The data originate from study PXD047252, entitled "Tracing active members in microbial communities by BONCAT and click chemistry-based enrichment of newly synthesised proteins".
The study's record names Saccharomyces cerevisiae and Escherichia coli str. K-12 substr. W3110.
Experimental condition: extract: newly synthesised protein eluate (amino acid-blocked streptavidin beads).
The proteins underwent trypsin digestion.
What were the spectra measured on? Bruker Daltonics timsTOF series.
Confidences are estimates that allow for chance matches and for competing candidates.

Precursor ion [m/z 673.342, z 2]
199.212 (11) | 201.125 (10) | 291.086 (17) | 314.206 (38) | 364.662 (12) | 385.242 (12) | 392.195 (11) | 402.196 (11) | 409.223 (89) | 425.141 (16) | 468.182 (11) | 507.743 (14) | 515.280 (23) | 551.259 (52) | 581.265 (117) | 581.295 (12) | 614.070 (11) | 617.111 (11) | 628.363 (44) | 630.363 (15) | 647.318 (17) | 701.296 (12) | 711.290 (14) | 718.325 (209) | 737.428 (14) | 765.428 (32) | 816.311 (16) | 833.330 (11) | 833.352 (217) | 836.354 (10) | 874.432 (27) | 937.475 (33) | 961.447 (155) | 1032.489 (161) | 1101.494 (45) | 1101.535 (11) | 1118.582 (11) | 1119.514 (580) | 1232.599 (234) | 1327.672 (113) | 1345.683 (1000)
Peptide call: IISAKDHGDSFR
Confidence in the match: very high, 99%
PTMs: none
Elemental formula: C58H92N18O19
Calculated mass: 1344.6786 Da
Backbone bonds with an ion: 8 of 11
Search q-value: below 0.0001
Organism: Escherichia coli
Precursor neutral mass: 1344.669 Da
Peak identities: 201.125 (int(IS)), 314.206 (b3), 385.242 (b4), 392.195 (y3-NH3), 402.196 (int(SAKD)), 409.223 (y3), 425.141 (int(DHGD)), 507.743 (y9-H2O++), 551.259 (y10-H2O++), 581.265 (y5), 628.363 (b6), 701.296 (y6-NH3), 718.325 (y6), 737.428 (a7), 765.428 (b7), 816.311 (y7-NH3), 833.352 (y7), 937.475 (b9), 961.447 (y8), 1032.489 (y9), 1101.494 (y10-H2O), 1119.514 (y10), 1232.599 (y11), 1345.683 (prec)